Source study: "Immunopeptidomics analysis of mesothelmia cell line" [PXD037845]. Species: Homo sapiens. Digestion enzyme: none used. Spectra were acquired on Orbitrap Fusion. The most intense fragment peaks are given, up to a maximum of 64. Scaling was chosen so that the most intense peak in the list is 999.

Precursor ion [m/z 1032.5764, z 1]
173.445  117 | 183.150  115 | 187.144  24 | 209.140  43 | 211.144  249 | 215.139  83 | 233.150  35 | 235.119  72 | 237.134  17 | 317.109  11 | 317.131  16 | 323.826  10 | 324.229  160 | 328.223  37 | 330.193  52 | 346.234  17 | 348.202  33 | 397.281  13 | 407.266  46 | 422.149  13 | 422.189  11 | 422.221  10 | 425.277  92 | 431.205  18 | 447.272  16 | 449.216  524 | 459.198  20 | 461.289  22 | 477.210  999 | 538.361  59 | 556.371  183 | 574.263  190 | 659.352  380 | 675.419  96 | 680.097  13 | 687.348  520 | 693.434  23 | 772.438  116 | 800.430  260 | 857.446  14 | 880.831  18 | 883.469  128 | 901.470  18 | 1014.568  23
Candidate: (pyro)-QEVHPLLTL
Match confidence: 0.99
Also possible: -
Chemical formula: C48H77N11O14
Calculated monoisotopic mass: 1031.5651 Da
Bond coverage: 5 of 8
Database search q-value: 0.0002
Protein match: MAU2 chromatid cohesion factor homolog (MAU2, Q9Y6X3)
Protein positions: 202-210
Protein's organism: Homo sapiens
Measured neutral mass: 1031.569 Da
Stretches of unproven order: Q1-V3, T8-L9
Interpreted peaks: 477.210 b4; 449.216 a4; 687.348 b6; 659.352 a6; 800.430 b7; 211.144 int(PL); 574.263 b5; 556.371 y5; 324.229 int(PLL); 883.469 b8-H2O; 772.438 a7; 183.150 int(PL-CO); 675.419 y6-H2O; 425.277 int(PLLT); 215.139 y2-H2O; 235.119 int(HP); 538.361 y5-H2O; 209.140 int(VH-CO); 328.223 y3-H2O; 233.150 y2; 348.202 int(HPL); 693.434 y6; 1014.568 precursor-H2O; 461.289 int(HPLL); 459.198 b4-H2O; 237.134 int(VH); 346.234 y3; 447.272 int(VHPL)